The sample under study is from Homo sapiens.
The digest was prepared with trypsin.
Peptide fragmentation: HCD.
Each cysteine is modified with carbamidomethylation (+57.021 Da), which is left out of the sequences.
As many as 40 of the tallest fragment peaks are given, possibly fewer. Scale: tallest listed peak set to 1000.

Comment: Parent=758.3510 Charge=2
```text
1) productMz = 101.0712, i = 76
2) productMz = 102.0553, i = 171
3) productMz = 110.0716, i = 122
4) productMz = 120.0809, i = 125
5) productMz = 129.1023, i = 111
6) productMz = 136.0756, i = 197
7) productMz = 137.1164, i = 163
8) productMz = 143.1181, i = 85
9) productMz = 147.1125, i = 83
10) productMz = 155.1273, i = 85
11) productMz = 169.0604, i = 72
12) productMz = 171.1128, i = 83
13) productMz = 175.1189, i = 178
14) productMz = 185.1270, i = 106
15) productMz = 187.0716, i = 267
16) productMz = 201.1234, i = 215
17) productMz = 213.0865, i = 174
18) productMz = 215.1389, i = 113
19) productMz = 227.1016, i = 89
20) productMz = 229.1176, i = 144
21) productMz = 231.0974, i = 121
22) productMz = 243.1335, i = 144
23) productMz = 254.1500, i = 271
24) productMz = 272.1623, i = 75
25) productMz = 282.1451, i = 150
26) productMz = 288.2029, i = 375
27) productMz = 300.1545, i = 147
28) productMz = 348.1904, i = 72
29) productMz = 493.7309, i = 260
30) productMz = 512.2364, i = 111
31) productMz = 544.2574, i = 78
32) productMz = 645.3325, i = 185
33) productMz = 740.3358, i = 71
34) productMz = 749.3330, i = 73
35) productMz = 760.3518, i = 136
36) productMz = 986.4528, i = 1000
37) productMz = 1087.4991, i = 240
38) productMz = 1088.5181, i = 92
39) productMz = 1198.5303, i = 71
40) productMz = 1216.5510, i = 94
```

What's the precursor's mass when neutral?
Subtract 1.00728 from the m/z and multiply the result by 2: 1514.687 Da.

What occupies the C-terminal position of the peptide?
Arginine, written R.

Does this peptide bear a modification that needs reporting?
Yes. To report: deamidation on Q1.

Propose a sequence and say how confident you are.
Q(deam)GIETPEDQNDLR 0.99

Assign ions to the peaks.
101.0712 is imm. Q, 102.0553 is a1, 143.1181 is internal-GI-CO, 169.0604 is b2-H2O, 171.1128 is internal-GI, 175.1189 is y1, 187.0716 is b2, 201.1234 is internal-DL-CO, 213.0865 is internal-ET-H2O, 215.1389 is internal-IE-CO, 227.1016 is internal-PE, 229.1176 is internal-DL, 231.0974 is internal-ET, 243.1335 is internal-IE, 272.1623 is a3, 282.1451 is b3-H2O, 288.2029 is y2, 300.1545 is b3, 493.7309 is y8 2+, 512.2364 is b5-H2O, 544.2574 is y9 2+, 645.3325 is y5, 760.3518 is y6, 986.4528 is y8, 1087.4991 is y9, 1198.5303 is y10-H2O, 1216.5510 is y10

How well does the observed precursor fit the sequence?
Compared with the calculated m/z (758.3497), the error amounts to +1.7 ppm.

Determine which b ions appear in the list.
b2 and b3.

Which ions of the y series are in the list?
y1, y2, y5, y6, y8, y9 and y10.